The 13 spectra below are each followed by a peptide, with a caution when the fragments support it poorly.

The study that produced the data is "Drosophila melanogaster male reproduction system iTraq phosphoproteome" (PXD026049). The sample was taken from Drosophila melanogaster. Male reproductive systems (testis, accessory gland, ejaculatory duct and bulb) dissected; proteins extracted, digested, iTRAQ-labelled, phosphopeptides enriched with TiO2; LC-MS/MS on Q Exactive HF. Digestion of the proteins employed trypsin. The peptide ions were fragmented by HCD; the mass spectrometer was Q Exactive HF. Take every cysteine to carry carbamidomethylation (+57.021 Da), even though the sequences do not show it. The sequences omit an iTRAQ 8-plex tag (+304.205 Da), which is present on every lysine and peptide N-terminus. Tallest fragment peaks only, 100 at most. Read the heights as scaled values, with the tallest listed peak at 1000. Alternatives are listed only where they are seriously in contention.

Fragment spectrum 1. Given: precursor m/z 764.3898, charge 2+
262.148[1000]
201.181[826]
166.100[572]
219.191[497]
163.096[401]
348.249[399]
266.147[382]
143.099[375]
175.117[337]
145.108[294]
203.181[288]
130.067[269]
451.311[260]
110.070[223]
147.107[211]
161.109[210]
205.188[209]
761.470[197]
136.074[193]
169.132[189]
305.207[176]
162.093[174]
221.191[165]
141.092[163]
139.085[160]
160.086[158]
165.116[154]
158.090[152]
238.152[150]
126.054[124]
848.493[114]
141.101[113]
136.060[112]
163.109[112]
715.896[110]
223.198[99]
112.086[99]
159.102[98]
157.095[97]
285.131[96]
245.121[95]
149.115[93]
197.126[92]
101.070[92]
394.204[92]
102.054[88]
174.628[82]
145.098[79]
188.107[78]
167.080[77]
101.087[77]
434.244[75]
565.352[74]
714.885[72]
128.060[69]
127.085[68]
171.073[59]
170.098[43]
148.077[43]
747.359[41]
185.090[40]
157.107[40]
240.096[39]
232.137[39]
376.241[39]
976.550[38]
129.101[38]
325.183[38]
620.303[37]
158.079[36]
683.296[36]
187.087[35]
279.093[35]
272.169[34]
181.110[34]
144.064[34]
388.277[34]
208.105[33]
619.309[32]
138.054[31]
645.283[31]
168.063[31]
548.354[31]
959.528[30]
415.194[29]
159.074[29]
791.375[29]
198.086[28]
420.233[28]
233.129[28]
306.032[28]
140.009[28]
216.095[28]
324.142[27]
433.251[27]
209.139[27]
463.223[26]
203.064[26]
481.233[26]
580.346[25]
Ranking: unidentified

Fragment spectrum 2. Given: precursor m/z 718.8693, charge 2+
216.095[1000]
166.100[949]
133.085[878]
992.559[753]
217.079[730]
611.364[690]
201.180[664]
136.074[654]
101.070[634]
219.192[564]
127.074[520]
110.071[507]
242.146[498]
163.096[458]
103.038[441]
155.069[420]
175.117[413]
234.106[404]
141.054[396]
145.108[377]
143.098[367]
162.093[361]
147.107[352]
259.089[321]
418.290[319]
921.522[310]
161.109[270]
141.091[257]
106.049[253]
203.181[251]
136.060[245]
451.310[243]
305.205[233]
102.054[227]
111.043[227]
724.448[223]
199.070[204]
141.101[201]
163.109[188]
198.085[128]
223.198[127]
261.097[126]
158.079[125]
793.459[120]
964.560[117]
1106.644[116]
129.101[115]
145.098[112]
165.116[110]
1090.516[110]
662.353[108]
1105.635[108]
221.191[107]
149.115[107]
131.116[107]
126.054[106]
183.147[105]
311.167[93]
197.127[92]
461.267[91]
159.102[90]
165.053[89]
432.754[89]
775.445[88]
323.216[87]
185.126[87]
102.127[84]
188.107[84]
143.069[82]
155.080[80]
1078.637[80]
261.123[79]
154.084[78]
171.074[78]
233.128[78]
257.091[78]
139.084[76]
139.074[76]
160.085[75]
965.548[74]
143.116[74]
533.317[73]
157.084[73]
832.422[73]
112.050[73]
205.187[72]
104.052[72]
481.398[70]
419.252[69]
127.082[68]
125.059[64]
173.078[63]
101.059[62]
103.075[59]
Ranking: no confident match

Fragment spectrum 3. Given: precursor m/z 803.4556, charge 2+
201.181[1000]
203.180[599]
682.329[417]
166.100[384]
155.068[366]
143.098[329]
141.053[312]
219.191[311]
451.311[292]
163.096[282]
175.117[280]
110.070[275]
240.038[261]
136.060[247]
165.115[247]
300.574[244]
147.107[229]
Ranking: not identified

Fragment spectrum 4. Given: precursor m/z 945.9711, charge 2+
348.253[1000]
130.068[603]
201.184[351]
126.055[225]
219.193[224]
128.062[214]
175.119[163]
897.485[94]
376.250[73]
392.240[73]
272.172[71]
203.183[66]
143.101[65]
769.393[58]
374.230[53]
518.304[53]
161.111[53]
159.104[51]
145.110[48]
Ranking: unknown

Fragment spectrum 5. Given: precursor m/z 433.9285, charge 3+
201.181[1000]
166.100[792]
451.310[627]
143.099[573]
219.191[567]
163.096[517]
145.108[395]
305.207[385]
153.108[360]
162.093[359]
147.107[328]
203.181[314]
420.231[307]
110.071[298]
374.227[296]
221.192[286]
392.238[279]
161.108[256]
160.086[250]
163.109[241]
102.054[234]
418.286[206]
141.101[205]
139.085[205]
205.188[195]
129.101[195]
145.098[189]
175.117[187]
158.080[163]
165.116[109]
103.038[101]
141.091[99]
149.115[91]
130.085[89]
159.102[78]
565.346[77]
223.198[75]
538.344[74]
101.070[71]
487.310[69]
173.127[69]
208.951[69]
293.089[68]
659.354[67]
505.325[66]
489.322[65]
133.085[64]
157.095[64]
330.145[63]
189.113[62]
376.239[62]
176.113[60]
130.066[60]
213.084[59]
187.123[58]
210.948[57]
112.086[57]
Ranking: none found

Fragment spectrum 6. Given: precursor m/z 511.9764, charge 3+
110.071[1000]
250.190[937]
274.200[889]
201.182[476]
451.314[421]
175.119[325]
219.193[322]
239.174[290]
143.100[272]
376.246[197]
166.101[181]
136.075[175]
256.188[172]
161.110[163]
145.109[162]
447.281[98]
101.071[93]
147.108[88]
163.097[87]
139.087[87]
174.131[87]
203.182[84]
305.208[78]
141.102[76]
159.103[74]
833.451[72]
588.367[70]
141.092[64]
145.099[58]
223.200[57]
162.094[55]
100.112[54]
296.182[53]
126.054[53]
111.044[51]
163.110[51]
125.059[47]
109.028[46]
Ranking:
#1 AAIASDIHK | 65%
Peak assignments: 110.07 = imm. H, 451.31 = y1+, 376.25 = b1+, 447.28 = b2+, 305.21 = tag ion, 833.45 = b6+, 588.37 = y2+

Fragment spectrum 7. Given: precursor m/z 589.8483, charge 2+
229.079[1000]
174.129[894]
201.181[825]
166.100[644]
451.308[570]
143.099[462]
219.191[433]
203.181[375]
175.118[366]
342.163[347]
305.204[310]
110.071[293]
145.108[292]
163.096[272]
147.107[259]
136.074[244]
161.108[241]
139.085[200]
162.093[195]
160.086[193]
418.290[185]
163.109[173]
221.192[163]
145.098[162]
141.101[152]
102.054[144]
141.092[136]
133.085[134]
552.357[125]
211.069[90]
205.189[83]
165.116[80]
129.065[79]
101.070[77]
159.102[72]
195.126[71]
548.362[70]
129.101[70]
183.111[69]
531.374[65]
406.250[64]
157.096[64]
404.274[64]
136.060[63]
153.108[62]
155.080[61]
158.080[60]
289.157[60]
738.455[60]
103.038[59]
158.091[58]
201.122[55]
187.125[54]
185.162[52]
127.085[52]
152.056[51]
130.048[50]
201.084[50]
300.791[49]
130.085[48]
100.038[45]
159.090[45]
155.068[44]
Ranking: none found

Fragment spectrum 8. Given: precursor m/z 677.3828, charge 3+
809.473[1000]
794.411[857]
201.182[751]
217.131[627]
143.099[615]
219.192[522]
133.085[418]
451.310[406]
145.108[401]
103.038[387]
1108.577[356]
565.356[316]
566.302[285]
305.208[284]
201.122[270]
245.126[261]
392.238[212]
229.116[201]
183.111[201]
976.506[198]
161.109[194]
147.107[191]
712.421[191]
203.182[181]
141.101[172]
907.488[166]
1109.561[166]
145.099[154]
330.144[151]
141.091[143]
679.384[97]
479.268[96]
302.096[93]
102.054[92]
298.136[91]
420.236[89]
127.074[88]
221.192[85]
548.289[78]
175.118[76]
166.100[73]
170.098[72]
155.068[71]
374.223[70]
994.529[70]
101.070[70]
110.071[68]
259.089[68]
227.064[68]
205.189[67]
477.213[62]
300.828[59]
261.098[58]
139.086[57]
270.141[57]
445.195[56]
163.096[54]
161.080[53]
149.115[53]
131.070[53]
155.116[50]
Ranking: not identified

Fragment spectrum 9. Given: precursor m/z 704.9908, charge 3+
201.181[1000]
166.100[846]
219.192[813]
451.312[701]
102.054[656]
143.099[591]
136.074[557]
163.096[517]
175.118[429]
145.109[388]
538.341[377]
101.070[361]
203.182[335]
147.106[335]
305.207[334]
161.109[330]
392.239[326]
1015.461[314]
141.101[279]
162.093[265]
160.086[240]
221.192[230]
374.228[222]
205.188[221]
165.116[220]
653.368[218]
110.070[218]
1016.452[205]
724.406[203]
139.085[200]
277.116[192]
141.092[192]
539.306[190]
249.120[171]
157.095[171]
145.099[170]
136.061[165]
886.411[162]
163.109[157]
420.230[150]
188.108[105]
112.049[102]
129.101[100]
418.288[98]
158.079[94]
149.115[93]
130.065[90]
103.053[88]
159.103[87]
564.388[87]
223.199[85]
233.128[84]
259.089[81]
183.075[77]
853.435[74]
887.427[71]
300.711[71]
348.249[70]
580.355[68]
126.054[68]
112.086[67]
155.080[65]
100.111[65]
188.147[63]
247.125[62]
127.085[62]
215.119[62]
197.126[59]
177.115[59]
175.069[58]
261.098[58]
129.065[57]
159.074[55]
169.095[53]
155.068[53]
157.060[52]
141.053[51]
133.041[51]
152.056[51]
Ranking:
#1 SFYS(+79.97)DEFEADSK | 85%
Residues the ladder does not order: Y3-E8
Peak assignments: 451.31 = y1+, 102.05 = imm. E, 136.07 = imm. Y, 538.34 = y2+, 305.21 = tag ion, 392.24 = b1+, 1015.46 = b6-H3PO4+, 653.37 = y3+, 724.41 = y4+, 539.31 = b2+, 886.41 = b5-H3PO4+

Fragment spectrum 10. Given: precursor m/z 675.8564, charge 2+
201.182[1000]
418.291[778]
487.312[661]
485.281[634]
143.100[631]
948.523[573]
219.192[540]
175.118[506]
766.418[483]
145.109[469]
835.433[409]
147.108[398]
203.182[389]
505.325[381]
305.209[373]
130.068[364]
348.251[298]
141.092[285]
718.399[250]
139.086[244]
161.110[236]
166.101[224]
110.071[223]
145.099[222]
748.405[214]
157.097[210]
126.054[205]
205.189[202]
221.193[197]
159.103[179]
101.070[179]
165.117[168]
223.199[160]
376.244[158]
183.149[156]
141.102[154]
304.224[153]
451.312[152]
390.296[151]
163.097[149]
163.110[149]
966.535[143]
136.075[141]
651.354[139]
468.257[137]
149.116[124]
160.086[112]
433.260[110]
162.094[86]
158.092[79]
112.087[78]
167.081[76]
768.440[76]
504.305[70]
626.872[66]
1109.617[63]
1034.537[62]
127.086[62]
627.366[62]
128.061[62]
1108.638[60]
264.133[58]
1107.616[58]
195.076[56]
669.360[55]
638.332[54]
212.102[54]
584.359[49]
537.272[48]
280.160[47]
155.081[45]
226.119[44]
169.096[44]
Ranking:
#1 LSPPS(+79.97)PGGVR | 50%
#2 LS(+79.97)PPSPGGVR | 40%
The site of the modification is ambiguous.
Peak assignments for the leading candidate: 418.29 = b1+, 487.31 = b2-H2O+, 485.28 = y5+, 175.12 = y1+, 835.43 = y9-H3PO4+, 505.33 = b2+, 748.41 = y8-H3PO4+, 390.30 = a1+, 651.35 = y7-H3PO4+, 468.26 = y5-NH3+, 158.09 = y1-NH3+, 112.09 = imm. R-NH3, 626.87 = precursor-H3PO4++, 212.10 = internal-PGG, 584.36 = b3-H2O+

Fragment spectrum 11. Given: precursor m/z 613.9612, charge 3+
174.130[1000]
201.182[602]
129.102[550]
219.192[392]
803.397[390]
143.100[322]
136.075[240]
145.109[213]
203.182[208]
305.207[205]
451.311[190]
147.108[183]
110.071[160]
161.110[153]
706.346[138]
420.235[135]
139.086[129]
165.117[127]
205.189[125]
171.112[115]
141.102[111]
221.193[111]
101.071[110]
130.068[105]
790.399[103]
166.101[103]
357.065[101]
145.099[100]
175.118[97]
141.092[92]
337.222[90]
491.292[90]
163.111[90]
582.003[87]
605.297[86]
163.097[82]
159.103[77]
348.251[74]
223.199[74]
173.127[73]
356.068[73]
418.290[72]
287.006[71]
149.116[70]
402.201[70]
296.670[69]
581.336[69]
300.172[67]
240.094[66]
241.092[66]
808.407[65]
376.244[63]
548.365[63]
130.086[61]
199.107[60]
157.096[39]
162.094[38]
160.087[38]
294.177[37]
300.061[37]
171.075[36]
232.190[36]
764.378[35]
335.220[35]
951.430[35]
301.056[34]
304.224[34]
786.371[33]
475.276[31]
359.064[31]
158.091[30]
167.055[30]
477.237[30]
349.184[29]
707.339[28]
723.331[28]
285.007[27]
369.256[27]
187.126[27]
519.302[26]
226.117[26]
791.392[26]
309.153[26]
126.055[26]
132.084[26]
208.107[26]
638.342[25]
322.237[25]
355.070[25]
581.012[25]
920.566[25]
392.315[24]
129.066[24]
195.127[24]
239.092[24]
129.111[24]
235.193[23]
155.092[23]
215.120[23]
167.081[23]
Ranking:
#1 TSY(+79.97)TSIPTQQSSR | 40%
#2 TSYTS(+79.97)IPTQQSSR | 15%
#3 TSYT(+79.97)SIPTQQSSR | 15%
#4 TS(+79.97)YTSIPTQQSSR | 10%
The site of the modification is ambiguous.
Peak assignments for the leading candidate: 803.40 = y7+, 136.08 = imm. Y, 706.35 = y6+, 101.07 = imm. Q, 175.12 = y1+, 605.30 = y5+, 402.20 = y7++, 786.37 = y7-NH3+, 475.28 = b2-H2O+, 158.09 = y1-NH3+, 477.24 = y4+, 349.18 = y3+

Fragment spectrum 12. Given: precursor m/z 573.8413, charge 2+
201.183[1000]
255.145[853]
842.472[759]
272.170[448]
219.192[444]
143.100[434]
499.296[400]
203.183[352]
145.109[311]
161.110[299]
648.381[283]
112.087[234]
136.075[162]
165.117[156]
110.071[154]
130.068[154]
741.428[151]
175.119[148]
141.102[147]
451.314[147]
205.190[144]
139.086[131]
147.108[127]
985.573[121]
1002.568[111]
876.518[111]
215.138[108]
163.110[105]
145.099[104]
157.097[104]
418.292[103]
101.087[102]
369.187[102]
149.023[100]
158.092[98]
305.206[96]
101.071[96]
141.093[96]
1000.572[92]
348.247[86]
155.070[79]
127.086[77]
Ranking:
#1 TLEINPR | 60%
Peak assignments: 255.15 = y2-NH3+, 272.17 = y2+, 499.30 = y4+, 648.38 = b3+, 112.09 = imm. R-NH3, 741.43 = y6+, 175.12 = y1+, 369.19 = y3-NH3+, 158.09 = y1-NH3+

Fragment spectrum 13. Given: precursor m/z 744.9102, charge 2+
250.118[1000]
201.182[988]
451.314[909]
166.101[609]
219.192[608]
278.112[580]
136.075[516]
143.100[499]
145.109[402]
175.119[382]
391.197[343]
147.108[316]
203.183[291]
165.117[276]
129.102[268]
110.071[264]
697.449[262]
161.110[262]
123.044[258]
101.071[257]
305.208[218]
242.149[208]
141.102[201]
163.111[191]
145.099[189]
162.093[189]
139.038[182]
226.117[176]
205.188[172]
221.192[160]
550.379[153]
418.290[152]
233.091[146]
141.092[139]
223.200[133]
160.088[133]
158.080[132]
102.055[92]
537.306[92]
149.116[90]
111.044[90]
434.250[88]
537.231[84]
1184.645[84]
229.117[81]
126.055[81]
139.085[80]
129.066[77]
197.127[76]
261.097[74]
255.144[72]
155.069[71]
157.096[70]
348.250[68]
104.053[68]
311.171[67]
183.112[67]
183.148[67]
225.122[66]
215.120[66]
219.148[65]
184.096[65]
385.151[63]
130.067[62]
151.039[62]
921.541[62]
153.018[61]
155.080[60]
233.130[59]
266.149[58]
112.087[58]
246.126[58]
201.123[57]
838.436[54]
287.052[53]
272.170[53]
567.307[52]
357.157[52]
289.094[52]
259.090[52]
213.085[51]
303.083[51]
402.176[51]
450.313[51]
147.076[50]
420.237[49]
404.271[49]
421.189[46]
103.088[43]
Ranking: no confident match